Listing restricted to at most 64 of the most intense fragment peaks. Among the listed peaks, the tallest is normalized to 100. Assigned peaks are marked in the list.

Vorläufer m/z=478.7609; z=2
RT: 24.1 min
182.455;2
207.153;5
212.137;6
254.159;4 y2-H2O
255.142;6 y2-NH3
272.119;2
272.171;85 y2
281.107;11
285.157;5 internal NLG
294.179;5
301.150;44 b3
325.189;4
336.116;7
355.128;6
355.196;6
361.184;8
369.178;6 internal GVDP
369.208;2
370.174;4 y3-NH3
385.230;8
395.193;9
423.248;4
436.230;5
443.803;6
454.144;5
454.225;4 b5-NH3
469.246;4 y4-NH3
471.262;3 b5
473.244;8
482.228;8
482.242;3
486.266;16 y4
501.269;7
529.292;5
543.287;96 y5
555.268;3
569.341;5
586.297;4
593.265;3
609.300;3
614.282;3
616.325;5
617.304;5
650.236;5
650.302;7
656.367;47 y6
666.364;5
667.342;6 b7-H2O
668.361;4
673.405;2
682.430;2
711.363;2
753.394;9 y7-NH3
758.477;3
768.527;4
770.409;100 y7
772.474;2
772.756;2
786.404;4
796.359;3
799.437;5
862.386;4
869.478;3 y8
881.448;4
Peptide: SVNLGVDPR
Estimated confidence: 0.99
Precursor error: -1.5 ppm
Cleavages seen: 6 of 8
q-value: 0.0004
Organism: Caulobacter vibrioides
Neutral mass: 955.507 Da
Residues whose order the peaks leave open: V6-D7, P8-R9

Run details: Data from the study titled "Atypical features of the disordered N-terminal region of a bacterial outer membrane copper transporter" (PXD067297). The sample originates from Caulobacter vibrioides NA1000. Protease: trypsin. The instrument was timsTOF Pro.